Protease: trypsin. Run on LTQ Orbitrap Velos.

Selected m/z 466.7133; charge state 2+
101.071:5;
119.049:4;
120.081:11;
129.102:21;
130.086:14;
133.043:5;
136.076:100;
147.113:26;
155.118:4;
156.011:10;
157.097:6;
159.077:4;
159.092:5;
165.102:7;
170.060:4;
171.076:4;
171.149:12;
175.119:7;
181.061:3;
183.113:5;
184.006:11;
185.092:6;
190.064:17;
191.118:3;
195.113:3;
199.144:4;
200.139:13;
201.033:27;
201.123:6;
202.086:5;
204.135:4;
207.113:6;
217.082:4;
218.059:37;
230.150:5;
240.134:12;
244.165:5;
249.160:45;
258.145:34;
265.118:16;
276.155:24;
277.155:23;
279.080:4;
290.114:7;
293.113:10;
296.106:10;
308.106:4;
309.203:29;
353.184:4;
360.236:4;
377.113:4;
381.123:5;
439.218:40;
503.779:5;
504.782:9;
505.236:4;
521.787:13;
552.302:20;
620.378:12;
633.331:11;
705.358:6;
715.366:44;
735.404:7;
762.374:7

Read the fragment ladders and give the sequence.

For precursor m/z 466.7133 and charge 2+: neutral mass 931.412 Da.

We read the y series from the C-terminus, starting from water plus a proton (19.018):
y1 147.113: +128.095 = K
y2 276.155: +129.042 = E
y3 439.218: +163.063 = Y
y4 552.302: +113.084 = L/I
y5 715.366: +163.064 = Y
Interval from the last y ion to the full peptide (MH+): 217.05 = tentatively C(+57.02) + G, order unknown

Reading from the N-terminal end, the b series starts at a proton (1.007):
b2 218.059: +217.052 = tentatively C(+57.02) + G, order unknown
b3 381.123: +163.064 = Y

Putting the steps together: <gap 217.052>YLYEK. This is not a full sequence. Any L could be I.

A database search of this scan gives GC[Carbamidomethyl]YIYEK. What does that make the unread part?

- GC[Carbamidomethyl]: calculated 217.052, observed 217.052
Total: 931.411 Da calculated, 931.412 Da from the precursor.

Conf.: 98%
Ions assigned:
  136.076 imm. Y
  249.160 internal YI-CO
  715.366 y5
  439.218 y3
  218.059 b2
  258.145 y2-H2O
  147.113 y1
  276.155 y2
  277.155 internal YI
  129.102 y1-H2O
  552.302 y4
  190.064 a2
  265.118 internal YE-CO
  130.086 y1-NH3
  293.113 internal YE
  381.123 b3
  133.043 imm. C(cam)